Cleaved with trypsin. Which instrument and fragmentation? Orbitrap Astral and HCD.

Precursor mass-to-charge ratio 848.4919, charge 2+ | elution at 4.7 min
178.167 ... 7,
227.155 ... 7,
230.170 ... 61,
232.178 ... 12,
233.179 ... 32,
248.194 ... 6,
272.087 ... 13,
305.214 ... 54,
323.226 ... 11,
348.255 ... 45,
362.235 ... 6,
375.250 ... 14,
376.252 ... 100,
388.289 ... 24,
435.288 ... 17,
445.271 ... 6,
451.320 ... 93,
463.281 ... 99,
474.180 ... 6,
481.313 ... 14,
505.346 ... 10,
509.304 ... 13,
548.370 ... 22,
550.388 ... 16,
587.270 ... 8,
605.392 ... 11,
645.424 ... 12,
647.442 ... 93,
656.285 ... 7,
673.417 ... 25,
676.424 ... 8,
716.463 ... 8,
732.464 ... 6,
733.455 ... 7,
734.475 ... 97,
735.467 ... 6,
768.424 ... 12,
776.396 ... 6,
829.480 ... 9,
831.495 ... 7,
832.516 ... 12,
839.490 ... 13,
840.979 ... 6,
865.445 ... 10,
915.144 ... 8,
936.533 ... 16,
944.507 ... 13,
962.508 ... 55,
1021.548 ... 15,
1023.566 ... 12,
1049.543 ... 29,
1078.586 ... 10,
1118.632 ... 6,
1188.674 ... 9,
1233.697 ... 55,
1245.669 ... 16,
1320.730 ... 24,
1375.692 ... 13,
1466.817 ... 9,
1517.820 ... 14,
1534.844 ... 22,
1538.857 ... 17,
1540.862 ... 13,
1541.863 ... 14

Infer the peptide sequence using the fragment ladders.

The neutral mass of the precursor (m/z 848.4919, 2+) is 1694.969 Da.

The y-ion series, read from the C-terminus, with a start of 19.018 (water plus a proton):
y1 451.320: +432.302 = K(+304.21)
y2 550.388: +99.068 = V
y3 647.442: +97.054 = P
y4 734.475: +87.033 = S
y6 936.533: +202.058 = possibly A + M, or D + S
y7 1023.566: +87.033 = S
y9 1233.697: +210.131 = possibly L/I + P
y10 1320.730: +87.033 = S
From the last y ion to the intact peptide (MH+): 375.25 = A with the terminal +304.21

Here is the b series, read from the N-terminus and starting from a proton (1.007):
b1 376.252: +375.245 = A with the terminal +304.21
b2 463.281: +87.029 = S
b4 673.417: +210.136 = possibly L/I + P
b ion 962.508: +289.091 = possibly C(+57.02) + E
b ion 1049.543: +87.035 = S
b ion 1245.669: +196.126 = possibly P + V
Spacing between the final b ion and MH+ minus water: 432.30 = K(+304.21)

Partial sequence: [TMTpro]-AS[210.136]S[202.058]SPVK[TMTpro].

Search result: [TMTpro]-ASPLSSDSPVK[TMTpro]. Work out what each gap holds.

Gap 210.136 -> PL (210.137)
Gap 202.058 -> SD (202.059)
Peptide mass: 1694.970 Da (calculated).

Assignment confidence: firm, 99%
Fragment matches:
305.214  cleaved tag
348.255  a(1)
376.252  b(1)
435.288  a(2)
445.271  b(2)-H2O
451.320  y(1)
463.281  b(2)
550.388  y(2)
587.270  int PLSSDS
645.424  a(4)
647.442  y(3)
673.417  b(4)
716.463  y(4)-H2O
734.475  y(4)
829.480  b(6)-H2O
831.495  y(5)-H2O
839.490  precursor-H2O++
936.533  y(6)
944.507  b(7)-H2O
962.508  b(7)
1021.548  a(8)
1023.566  y(7)
1049.543  b(8)
1118.632  y(8)-H2O
1233.697  y(9)
1245.669  b(10)
1320.730  y(10)